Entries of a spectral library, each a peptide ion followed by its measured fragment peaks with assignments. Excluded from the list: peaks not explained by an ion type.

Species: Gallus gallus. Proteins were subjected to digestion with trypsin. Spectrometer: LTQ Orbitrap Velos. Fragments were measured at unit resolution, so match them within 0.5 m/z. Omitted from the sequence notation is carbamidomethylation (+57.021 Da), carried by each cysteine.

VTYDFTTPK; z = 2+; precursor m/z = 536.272
- [871.4, 999] <y(7)>
- [872.4, 294] <y(7) iso1>
- [201.0, 226] <b(2)>
- [708.4, 217] <y(6)>
- [436.2, 161] <y(7)^2>
- [972.5, 142] <y(8)>
- [593.3, 140] <y(5)>
- [709.5, 118] <y(6) iso1>
- [345.1, 114] <y(3)>
- [486.8, 97] <y(8)^2>
- [173.0, 82] <a(2)>
- [244.1, 63] <y(2)>
- [446.3, 63] <y(4)>
- [810.3, 57] <b(7)-H2O>
- [727.4, 34] <b(6)>
Confidence: firm, 99%